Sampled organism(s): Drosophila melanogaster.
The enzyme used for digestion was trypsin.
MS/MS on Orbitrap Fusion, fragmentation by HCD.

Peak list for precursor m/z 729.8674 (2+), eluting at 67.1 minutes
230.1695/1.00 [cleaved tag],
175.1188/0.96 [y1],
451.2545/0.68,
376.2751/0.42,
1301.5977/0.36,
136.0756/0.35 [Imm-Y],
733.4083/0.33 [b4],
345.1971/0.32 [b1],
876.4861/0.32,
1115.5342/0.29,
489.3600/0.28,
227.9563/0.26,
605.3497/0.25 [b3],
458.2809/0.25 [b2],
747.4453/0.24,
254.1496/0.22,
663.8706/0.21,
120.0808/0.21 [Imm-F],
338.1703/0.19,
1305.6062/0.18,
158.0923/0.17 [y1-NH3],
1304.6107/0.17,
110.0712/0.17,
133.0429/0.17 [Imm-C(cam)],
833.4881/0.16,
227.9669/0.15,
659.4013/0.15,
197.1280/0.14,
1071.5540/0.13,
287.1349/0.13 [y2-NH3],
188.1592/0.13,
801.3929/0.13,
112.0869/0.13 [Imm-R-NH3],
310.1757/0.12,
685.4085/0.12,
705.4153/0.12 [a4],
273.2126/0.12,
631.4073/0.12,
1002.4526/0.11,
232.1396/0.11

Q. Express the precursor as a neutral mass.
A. 1457.720 Da = 2 × (m/z − 1.00728).

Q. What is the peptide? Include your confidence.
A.
  [+229.1629]-DLFQVC[+57.0215]YER (0.98)

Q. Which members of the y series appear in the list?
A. y1.

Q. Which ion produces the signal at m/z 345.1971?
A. The peak at m/z 345.1971 belongs to b1, i.e. the first residue (D), charge 1+.

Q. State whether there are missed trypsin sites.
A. There are none.

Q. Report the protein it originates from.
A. Dynein heavy chain, cytoplasmic (Dhc64C, P37276), residues 3848 to 3856.